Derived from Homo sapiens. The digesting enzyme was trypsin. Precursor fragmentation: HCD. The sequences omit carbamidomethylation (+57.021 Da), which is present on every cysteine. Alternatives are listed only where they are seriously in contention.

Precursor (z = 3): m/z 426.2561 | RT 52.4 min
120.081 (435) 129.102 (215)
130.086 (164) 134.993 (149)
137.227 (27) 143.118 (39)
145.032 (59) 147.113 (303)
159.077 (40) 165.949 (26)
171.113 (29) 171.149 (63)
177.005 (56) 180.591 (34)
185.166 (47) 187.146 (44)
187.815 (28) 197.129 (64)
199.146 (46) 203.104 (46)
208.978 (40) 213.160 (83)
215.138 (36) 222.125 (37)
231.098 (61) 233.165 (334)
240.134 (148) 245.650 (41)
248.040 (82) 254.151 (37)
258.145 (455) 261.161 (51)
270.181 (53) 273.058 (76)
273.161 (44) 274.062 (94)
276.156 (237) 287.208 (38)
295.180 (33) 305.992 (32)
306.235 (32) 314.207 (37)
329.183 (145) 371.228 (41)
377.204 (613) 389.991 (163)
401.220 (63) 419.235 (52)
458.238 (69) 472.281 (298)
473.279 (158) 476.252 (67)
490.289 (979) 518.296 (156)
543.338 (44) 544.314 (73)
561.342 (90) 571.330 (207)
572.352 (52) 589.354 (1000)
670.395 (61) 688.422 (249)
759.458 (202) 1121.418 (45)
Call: FLTGVAVVLTEK
How sure: 0.99
Modified residues: none; Theoretical neutral mass: 1275.7438 Da; Error: +2.1 ppm; Intensity explained: 80%; Bond coverage: 9 of 11; Precursor neutral mass: 1275.746 Da
Matched peaks:
y1+: 147.113
y2+: 276.156
y3+: 377.204
y4+: 490.289
y4++: 245.650
y5+: 589.354
y5++: 295.180
y6+: 688.422
y7+: 759.458
b2+: 261.161
b4+: 419.235
b5+: 518.296
y1-H2O+: 129.102
y1-NH3+: 130.086
y2-H2O+: 258.145
y3-NH3++: 180.591
y4-H2O+: 472.281
y7-H2O++: 371.228
b4-H2O+: 401.220
b6-H2O+: 571.330
b7-H2O+: 670.395
a2+: 233.165
int(VA-CO): 143.118
int(TG): 159.077
int(VA): 171.113
int(VV-CO): 171.149
int(VL-CO): 185.166
int(LT-CO): 187.146
int(LT-H2O): 197.129
int(VV): 199.146
int(TE-CO): 203.104
int(VL): 213.160
int(LT): 215.138
int(TE): 231.098
int(VAV): 270.181
int(VLT): 314.207
int(TGVA): 329.183
imm(F): 120.081